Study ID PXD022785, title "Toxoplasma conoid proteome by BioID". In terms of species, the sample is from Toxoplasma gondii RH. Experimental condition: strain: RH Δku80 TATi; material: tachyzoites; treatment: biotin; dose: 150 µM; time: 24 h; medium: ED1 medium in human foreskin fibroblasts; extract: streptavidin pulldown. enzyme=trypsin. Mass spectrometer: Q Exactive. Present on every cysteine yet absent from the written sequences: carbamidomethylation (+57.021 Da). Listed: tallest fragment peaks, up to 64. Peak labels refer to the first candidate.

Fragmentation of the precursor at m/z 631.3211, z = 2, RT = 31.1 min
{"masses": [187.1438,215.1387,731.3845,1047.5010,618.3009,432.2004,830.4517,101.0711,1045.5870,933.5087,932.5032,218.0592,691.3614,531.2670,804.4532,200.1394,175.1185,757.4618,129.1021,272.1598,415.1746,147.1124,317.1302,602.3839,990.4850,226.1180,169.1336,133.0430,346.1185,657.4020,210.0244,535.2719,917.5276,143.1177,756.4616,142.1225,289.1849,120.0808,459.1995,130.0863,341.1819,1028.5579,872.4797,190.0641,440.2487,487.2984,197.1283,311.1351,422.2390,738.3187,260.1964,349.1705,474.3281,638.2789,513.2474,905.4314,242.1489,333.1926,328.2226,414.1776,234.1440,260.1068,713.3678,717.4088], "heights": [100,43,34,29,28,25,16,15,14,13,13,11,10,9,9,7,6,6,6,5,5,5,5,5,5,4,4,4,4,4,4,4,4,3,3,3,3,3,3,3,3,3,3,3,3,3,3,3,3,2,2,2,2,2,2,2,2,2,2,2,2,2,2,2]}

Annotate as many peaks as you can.
* 133.0430 = imm. C(cam)
* 175.1185 = y1
* 187.1438 = a2
* 190.0641 = int GC-CO
* 197.1283 = b2-H2O
* 215.1387 = b2
* 218.0592 = int GC
* 260.1068 = int CV
* 272.1598 = b3
* 414.1776 = b4-H2O
* 415.1746 = y3-NH3
* 432.2004 = y3
* 513.2474 = b5-H2O
* 618.3009 = y5
* 713.3678 = b7-H2O
* 830.4517 = b8
* 990.4850 = y8
* 1047.5010 = y9

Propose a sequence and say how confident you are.
TLGCVISVPCR, 99%

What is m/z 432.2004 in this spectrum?
The peak at m/z 432.2004 comes from y3, that is, the last 3 residues (PCR), charge 1+.

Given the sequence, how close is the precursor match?
The theoretical value, m/z 631.3232, yields a relative error of -3.3 ppm.

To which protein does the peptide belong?
DnaK family protein (BN1205_067845, V4ZFG5), residues 219 to 229.